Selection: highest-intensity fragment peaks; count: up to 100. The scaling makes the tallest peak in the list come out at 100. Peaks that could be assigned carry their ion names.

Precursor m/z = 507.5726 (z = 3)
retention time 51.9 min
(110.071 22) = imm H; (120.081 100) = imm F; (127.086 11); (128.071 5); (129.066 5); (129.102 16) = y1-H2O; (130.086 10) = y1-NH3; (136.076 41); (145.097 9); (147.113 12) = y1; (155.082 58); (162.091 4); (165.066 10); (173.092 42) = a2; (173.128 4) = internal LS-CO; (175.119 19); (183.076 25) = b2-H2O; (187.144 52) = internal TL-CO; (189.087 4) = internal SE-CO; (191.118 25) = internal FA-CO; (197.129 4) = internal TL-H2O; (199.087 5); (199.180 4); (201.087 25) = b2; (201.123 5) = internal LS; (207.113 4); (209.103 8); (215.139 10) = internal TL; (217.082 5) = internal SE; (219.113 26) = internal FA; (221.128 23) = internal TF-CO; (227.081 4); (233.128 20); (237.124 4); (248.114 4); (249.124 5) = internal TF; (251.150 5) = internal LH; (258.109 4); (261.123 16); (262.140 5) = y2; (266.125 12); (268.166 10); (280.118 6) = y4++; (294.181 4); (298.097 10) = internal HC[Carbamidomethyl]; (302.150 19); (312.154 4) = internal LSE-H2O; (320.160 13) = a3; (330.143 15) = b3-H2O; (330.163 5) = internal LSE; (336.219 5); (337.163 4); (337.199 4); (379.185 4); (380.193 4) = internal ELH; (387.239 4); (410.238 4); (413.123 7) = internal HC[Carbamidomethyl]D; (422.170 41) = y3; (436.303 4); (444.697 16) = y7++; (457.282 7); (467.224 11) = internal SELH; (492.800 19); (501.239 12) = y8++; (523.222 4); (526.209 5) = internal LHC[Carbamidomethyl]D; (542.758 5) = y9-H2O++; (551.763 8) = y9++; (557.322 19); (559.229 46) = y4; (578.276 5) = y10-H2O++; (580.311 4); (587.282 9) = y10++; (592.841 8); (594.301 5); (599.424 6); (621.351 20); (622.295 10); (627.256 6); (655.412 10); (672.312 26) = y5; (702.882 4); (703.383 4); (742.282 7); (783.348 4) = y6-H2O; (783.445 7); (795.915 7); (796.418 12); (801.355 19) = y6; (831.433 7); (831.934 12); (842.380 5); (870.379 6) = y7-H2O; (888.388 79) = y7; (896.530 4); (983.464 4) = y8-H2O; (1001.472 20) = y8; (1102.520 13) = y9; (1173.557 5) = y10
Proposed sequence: [Acetyl]-GTFATLSELHC[Carbamidomethyl]DK
Confidence in the match: 99%
Formula: C65H101N17O23S; Calculated monoisotopic mass: 1519.6977 Da; Bond coverage: 11 of 12; Protein's organism: Homo sapiens; Neutral mass: 1519.696 Da; Order not shown by the fragments: G1-T2

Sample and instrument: Organism(s): Homo sapiens. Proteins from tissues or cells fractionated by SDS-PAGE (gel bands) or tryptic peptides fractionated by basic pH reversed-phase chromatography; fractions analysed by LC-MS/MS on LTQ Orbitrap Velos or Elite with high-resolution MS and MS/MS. Proteins were cut into peptides with trypsin. Precursor fragmentation: HCD.